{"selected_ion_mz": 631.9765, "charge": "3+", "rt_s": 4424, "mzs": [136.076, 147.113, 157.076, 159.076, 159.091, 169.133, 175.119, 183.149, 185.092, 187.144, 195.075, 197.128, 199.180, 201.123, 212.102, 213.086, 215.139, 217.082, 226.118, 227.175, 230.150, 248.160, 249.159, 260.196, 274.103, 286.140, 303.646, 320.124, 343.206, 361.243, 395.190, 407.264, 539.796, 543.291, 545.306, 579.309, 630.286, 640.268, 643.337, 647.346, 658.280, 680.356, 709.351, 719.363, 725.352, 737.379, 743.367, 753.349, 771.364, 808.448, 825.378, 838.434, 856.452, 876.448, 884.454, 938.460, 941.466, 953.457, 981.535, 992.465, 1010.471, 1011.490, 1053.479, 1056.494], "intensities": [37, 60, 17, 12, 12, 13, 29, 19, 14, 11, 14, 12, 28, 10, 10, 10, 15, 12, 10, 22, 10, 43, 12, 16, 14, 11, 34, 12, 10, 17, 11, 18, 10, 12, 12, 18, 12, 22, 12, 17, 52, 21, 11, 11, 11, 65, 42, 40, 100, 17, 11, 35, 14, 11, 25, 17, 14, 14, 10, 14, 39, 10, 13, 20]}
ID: EGDREALLGDTGTGDFLK (0.99)
Molecular formula: C80H128N22O31
Monoisotopic mass: 1892.9116 Da
Cleavages seen: 11 of 17
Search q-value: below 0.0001
Protein's organism: Homo sapiens
Precursor neutral mass: 1892.908 Da
Order taken from the database: E1-A6, G14-D15
Matched peaks: y1+ (147.11) | y2+ (260.20) | y3+ (407.26) | y5+ (579.31) | y6+ (680.36) | y7+ (737.38) | y8+ (838.43) | y9+ (953.46) | y10+ (1010.47) | b6+ (658.28) | b7+ (771.36) | b8+ (884.45) | b9+ (941.47) | b10+ (1056.49) | y7-H2O+ (719.36) | y10-H2O+ (992.47) | b6-H2O+ (640.27) | b7-H2O+ (753.35) | a2+ (159.08) | a3+ (274.10) | a6+ (630.29) | a7+ (743.37) | a8+ (856.45) | internal LL-CO (199.18) | internal DT (217.08) | internal LL (227.18) | internal LGD (286.14) | internal GDF (320.12)

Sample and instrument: Organisms in this study: Caenorhabditis elegans and Homo sapiens. Cleavage enzyme: trypsin. The mass spectrometer used was Q Exactive HF, with HCD as the fragmentation method.